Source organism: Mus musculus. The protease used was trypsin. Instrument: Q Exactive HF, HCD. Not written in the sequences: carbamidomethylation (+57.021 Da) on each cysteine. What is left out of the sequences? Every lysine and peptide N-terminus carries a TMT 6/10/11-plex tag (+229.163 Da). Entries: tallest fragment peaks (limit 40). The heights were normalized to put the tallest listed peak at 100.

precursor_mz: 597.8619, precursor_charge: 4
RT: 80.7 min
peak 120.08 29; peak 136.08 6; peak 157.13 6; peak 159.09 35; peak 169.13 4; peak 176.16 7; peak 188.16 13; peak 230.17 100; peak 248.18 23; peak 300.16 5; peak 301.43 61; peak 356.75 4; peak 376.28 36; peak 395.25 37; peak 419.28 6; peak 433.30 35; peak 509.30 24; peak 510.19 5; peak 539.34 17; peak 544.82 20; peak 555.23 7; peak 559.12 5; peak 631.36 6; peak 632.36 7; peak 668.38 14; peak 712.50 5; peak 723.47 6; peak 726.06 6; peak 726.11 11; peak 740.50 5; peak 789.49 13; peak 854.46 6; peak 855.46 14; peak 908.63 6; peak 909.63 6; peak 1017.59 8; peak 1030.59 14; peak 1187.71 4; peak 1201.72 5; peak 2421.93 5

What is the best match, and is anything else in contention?
KSDVEAIFSKYGK (very high, 99%)

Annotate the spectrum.
cleaved tag (230.17), b(3)++ (395.25), y(1) (376.28), y(2) (433.30), immonium F (120.08), b(5)++ (509.30), b(6)++ (544.82), b(3) (789.49), b(5) (1017.59), immonium Y (136.08), b(7) (1201.72), int VEA (300.16), y(6) (1187.71)

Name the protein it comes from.
Heterogeneous nuclear ribonucleoproteins C1/C2 (Hnrnpc, Q9Z204), residues 30 to 42.

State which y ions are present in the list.
y1, y2 and y6.

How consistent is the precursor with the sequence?
theoretical_mz=597.8632; error=-2.1 ppm.

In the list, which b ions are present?
b3, b5, b6 and b7.